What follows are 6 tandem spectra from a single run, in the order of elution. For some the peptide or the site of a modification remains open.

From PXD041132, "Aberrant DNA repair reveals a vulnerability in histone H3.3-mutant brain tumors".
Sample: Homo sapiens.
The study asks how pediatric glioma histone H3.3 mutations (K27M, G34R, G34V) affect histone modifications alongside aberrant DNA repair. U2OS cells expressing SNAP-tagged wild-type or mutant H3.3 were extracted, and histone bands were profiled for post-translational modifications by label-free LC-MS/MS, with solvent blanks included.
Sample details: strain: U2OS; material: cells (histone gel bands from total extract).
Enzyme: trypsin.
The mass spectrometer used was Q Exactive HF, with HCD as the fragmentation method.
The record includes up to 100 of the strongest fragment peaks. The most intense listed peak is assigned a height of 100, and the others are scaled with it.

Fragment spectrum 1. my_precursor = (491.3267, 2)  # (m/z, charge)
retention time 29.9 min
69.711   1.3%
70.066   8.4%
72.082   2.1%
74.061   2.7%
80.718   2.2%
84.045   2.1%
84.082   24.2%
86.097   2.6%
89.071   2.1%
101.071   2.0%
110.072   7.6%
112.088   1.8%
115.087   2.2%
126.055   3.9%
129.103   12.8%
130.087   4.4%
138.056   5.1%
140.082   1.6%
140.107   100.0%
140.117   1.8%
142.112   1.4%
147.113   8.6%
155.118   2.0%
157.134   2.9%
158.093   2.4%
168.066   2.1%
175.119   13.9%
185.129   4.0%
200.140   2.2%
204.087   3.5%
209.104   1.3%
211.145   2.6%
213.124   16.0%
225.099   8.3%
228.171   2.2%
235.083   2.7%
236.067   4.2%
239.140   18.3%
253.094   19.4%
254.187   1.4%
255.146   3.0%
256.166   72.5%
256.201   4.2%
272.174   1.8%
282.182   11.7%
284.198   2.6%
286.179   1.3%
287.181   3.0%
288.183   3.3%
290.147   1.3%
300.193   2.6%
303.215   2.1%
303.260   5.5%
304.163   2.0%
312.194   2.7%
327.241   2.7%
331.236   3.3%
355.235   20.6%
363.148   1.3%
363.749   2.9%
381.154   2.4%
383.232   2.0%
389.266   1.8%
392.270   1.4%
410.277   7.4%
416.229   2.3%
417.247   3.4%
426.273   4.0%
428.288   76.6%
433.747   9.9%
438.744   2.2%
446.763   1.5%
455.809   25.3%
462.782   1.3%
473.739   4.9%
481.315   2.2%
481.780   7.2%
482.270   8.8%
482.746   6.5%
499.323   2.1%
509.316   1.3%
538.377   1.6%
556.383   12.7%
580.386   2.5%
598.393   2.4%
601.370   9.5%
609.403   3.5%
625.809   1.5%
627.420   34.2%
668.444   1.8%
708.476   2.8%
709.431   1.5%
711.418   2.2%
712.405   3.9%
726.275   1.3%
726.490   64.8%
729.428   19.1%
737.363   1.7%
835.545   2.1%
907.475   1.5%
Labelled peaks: {"imm. P": 70.066, "imm. V": 72.082, "imm. K-NH3": 84.082, "y1-H2O+": 129.103, "y1-NH3+": 130.087, "y1+": 147.113, "internal-AK": 200.140, "a2+": 228.171, "b2-NH3+": 239.140, "internal-PK(prop)-CO": 254.187, "b2+": 256.166, "internal-K(prop)V-CO": 256.201, "internal-PK(prop)": 282.182, "internal-K(prop)V": 284.198, "a3+": 327.241, "y2+": 331.236, "b3+": 355.235, "y6++": 363.749, "y3-H2O+": 410.277, "b4+": 426.273, "y3+": 428.288, "y7++": 455.809, "internal-AKPK(prop)": 481.315, "y4-H2O+": 538.377, "y4+": 556.383, "y5+": 627.420, "y6+": 726.490, "b7+": 835.545}
Likeliest peptide: AK(prop)VAKPK(prop)K - 90%

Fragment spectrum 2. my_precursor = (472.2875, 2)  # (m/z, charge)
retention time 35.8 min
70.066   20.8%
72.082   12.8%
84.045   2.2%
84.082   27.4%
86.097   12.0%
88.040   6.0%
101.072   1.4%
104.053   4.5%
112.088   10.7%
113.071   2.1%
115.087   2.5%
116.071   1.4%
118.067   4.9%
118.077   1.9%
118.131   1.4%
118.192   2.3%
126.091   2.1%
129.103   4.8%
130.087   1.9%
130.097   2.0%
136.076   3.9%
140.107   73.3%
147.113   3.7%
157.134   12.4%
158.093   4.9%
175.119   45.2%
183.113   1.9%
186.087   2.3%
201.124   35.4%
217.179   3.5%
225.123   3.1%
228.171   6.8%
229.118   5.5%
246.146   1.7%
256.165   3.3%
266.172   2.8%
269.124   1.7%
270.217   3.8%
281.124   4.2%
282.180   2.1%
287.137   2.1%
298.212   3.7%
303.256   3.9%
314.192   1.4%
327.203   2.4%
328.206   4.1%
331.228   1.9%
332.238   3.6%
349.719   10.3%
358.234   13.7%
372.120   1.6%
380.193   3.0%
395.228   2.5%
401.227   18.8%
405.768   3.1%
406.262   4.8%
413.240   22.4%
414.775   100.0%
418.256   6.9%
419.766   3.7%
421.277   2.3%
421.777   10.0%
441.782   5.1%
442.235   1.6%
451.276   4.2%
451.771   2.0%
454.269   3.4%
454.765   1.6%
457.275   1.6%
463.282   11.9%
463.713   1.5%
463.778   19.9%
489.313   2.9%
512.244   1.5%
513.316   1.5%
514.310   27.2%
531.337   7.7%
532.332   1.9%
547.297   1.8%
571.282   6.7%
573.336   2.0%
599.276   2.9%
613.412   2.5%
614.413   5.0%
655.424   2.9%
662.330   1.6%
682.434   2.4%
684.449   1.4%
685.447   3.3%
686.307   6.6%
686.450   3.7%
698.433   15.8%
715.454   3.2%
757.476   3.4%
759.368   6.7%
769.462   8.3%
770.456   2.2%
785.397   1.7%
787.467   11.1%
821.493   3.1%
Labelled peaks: {"imm. L/I": 86.097, "a1+": 88.040, "imm. R-NH3": 112.088, "y1-NH3+": 158.093, "y1+": 175.119, "a2+": 201.124, "b2+": 229.118, "y4++": 266.172, "internal-LK(prop)-CO": 270.217, "internal-LK(prop)": 298.212, "y2-NH3+": 314.192, "y5-NH3++": 349.719, "y5++": 358.234, "b3-H2O+": 395.228, "y3-NH3+": 401.227, "y6-H2O++": 405.768, "y6-NH3++": 406.262, "b3+": 413.240, "y6++": 414.775, "y3+": 418.256, "parent-H2O++": 463.282, "parent-NH3++": 463.778, "y4-NH3+": 514.310, "y4+": 531.337, "y5-NH3+": 698.433, "y5+": 715.454, "b6+": 769.462}
Likeliest peptide: DLK(prop)ISRR - 90%

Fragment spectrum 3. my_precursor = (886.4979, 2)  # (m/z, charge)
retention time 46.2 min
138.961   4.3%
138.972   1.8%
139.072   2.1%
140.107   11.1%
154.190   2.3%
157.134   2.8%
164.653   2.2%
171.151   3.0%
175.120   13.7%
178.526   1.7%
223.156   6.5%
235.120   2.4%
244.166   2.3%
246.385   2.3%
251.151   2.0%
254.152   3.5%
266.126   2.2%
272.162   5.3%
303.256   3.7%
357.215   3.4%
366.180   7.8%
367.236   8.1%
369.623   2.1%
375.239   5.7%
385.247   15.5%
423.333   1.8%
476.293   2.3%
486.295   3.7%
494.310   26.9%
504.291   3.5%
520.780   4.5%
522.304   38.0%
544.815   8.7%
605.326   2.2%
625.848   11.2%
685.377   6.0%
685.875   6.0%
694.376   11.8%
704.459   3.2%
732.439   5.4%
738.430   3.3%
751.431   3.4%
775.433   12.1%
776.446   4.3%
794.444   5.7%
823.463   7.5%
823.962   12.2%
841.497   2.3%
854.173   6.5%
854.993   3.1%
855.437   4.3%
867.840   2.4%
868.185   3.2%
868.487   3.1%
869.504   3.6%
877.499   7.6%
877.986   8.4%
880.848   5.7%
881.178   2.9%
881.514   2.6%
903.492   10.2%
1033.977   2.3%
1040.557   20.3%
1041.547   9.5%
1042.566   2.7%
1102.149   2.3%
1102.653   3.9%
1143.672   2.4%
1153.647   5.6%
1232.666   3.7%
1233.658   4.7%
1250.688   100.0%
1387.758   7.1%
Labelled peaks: {"a1+": 157.134, "y1+": 175.120, "internal-LH-CO": 223.156, "internal-HP": 235.120, "a2+": 244.166, "internal-LH": 251.151, "b2-H2O+": 254.152, "internal-HQ": 266.126, "b2+": 272.162, "b3-H2O+": 367.236, "y3+": 375.239, "b3+": 385.247, "a4+": 494.310, "b4-H2O+": 504.291, "y9++": 520.780, "b4+": 522.304, "y5+": 605.326, "y11++": 625.848, "y12-H2O++": 685.377, "y12-NH3++": 685.875, "y12++": 694.376, "b6+": 732.439, "y7+": 775.433, "y14++": 794.444, "b7+": 869.504, "parent-H2O++": 877.499, "parent-NH3++": 877.986, "y8+": 903.492, "y9+": 1040.557, "y10+": 1153.647, "y11-H2O+": 1232.666, "y11-NH3+": 1233.658, "y11+": 1250.688, "y12+": 1387.758}
Likeliest peptide: K(prop)SLHPIHQGITELSR - 85%; none of these - 15%

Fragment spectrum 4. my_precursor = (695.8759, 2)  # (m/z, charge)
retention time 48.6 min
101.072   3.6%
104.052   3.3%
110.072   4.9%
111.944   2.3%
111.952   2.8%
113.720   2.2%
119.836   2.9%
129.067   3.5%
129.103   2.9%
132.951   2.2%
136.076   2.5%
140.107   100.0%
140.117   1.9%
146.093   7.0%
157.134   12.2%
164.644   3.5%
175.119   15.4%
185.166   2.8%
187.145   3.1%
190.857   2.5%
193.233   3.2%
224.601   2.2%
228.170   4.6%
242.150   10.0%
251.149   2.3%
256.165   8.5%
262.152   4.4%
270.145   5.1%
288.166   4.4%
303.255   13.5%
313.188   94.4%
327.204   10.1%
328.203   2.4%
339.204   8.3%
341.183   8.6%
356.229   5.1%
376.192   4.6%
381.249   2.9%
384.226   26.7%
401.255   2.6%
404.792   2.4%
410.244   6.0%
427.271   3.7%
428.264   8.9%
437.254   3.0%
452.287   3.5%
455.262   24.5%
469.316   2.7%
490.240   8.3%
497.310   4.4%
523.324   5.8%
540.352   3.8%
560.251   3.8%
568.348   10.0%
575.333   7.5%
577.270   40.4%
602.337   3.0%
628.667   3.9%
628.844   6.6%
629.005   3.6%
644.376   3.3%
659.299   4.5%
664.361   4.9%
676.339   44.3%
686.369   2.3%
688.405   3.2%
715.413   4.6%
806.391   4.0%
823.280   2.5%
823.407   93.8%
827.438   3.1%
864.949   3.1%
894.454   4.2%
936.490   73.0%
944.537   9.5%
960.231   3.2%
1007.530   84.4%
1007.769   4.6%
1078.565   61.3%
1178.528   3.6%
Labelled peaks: {"a2+": 101.072, "b2+": 129.067, "y1+": 175.119, "internal-K(prop)A-CO": 228.170, "internal-GK(prop)": 242.150, "internal-K(prop)A": 256.165, "y2+": 262.152, "b3+": 313.188, "internal-K(prop)AA": 327.204, "a4+": 356.229, "y3+": 376.192, "b4+": 384.226, "b5-H2O+": 437.254, "b5+": 455.262, "y4+": 490.240, "a6+": 540.352, "b6+": 568.348, "y5+": 577.270, "y6+": 676.339, "b7+": 715.413, "y7+": 823.407, "y8+": 936.490, "y9+": 1007.530, "y10+": 1078.565}
Likeliest peptide: AGK(prop)AALFVSNNSR - 90%

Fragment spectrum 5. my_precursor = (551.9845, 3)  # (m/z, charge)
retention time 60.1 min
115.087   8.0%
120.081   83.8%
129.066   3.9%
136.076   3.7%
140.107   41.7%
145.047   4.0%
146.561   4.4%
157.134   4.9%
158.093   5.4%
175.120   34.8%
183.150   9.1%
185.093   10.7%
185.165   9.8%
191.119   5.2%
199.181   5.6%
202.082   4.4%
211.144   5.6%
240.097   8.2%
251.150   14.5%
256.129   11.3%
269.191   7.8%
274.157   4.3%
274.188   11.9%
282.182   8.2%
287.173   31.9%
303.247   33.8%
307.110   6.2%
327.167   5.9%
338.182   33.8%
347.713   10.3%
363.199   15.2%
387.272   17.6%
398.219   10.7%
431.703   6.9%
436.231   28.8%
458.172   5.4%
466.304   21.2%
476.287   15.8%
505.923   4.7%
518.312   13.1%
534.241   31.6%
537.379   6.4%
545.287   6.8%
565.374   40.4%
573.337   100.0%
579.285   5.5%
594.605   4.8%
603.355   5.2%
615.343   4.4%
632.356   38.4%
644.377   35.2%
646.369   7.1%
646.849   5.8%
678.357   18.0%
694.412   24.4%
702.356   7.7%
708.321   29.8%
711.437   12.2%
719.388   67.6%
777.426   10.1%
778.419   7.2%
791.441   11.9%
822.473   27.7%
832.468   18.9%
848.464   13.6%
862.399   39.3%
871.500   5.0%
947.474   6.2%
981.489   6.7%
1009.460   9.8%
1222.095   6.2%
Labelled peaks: {"a1+": 157.134, "y1-NH3+": 158.093, "y1+": 175.120, "y4-NH3++": 251.150, "y2+": 274.188, "b2+": 282.182, "b5++": 347.713, "y3+": 387.272, "b3+": 466.304, "y4+": 518.312, "a4+": 537.379, "y9++": 545.287, "b4+": 565.374, "y5+": 632.356, "b5+": 694.412, "y6-NH3+": 702.356, "y6+": 719.388, "b6+": 822.473, "y7+": 832.468}
Likeliest peptide: K(prop)PK(prop)VEQLSNMIVR - 65%; (prop)-KPK(prop)VEQLSNMIVR - 20%
Too few site-determining ions to place the modification firmly.

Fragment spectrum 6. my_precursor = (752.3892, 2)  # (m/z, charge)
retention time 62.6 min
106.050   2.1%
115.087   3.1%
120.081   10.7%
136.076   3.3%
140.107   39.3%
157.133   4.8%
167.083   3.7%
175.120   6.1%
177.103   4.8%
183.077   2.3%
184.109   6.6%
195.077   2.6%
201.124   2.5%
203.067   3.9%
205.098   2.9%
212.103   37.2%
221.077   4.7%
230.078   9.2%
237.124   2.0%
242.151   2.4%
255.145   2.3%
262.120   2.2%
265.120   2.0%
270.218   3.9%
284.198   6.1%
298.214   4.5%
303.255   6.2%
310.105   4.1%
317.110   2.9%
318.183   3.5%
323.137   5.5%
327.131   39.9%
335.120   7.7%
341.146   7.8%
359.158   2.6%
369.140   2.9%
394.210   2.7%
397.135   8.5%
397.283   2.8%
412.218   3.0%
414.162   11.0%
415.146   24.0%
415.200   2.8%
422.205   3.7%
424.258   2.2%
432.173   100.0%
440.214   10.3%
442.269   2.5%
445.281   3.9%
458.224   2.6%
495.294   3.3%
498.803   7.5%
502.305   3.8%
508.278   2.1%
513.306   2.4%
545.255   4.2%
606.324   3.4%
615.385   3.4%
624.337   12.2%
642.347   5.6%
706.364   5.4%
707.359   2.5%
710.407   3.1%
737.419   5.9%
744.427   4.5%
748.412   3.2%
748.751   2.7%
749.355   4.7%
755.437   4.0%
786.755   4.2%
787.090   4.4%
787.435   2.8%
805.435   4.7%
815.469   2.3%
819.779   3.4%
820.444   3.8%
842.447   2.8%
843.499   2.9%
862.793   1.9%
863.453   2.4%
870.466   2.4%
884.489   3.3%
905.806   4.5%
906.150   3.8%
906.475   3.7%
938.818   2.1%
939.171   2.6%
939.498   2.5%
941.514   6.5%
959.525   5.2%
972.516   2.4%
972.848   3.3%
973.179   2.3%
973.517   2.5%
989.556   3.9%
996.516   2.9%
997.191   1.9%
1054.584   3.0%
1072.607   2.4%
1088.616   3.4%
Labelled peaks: {"y1+": 106.050, "imm. F": 120.081, "internal-FG-CO": 177.103, "b2-H2O+": 183.077, "internal-PN-CO": 184.109, "internal-TV": 201.124, "y2-H2O+": 203.067, "internal-FG": 205.098, "internal-PN": 212.103, "y2+": 221.077, "internal-ND": 230.078, "internal-K(prop)L-CO": 270.218, "internal-VK(prop)": 284.198, "internal-K(prop)L": 298.214, "y3-H2O+": 317.110, "internal-LFG": 318.183, "internal-PND": 327.131, "y3+": 335.120, "b4-H2O+": 341.146, "b4+": 359.158, "internal-VK(prop)L": 397.283, "y4-H2O+": 414.162, "y4-NH3+": 415.146, "y4+": 432.173, "b5-H2O+": 440.214, "internal-GTVK(prop)": 442.269, "internal-K(prop)LF": 445.281, "b5+": 458.224, "internal-K(prop)LFG": 502.305, "y5+": 545.255, "b6-H2O+": 624.337, "b6+": 642.347, "b7-H2O+": 737.419, "y7+": 749.355, "b7+": 755.437, "b8-H2O+": 884.489, "b9-H2O+": 941.514, "b9+": 959.525, "b10-H2O+": 1054.584, "b10+": 1072.607}
Likeliest peptide: EAGTVK(prop)LFGLPNDS - 90%